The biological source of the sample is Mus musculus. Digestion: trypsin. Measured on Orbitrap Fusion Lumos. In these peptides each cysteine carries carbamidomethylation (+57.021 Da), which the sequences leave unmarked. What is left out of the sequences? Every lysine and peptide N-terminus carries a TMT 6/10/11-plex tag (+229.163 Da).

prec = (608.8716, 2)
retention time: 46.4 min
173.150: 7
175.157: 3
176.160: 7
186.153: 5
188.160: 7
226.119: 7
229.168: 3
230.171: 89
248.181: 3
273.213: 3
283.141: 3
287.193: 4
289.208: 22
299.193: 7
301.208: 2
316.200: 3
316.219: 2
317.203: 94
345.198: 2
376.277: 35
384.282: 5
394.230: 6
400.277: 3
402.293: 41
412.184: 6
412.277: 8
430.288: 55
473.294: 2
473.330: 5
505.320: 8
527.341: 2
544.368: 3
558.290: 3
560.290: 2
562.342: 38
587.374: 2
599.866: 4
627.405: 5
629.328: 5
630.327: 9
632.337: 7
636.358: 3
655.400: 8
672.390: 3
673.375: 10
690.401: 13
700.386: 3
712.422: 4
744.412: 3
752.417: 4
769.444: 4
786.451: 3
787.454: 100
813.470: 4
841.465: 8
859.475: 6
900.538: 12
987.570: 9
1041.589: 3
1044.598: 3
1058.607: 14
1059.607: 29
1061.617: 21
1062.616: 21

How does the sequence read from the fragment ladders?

Precursor m/z 608.8716 at 2+ works out to 1215.729 Da neutral mass.

From the C-terminus, the y series, with water plus one proton (19.018) as its origin:
y1 376.277: +357.259 = K(+229.16)
y2 505.320: +129.043 = E
y3 562.342: +57.022 = G
y4 690.401: +128.059 = Q
y5 787.454: +97.053 = P
y6 900.538: +113.084 = L/I
Remaining mass between the last y ion and MH+: 316.20 = S with the terminal +229.16

b ions, from the N-terminus, starting at a proton (1.007):
b1 317.203: +316.196 = S with the terminal +229.16
b2 430.288: +113.085 = L/I
b3 527.341: +97.053 = P
b4 655.400: +128.059 = Q
b5 712.422: +57.022 = G
b6 841.465: +129.043 = E
Last b ion to whole peptide (MH+, less water): 357.26 = K(+229.16)

Result: SLPQGEK, 1215.723 Da (calculated). The steps do not tell L from I, so the letters chosen there are not shown by the ladders.

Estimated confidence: 0.99
Interpreted peaks: 226.119 = int. PQ | 230.171 = whole tag | 283.141 = int. PQG | 289.208 = a1 | 317.203 = b1 | 376.277 = y1 | 394.230 = y5++ | 402.293 = a2 | 412.184 = int. PQGE | 412.277 = b2-H2O | 430.288 = b2 | 505.320 = y2 | 527.341 = b3 | 562.342 = y3 | 599.866 = p-H2O++ | 627.405 = a4 | 655.400 = b4 | 672.390 = y4-H2O | 673.375 = y4-NH3 | 690.401 = y4 | 712.422 = b5 | 769.444 = y5-H2O | 787.454 = y5 | 813.470 = a6 | 841.465 = b6 | 900.538 = y6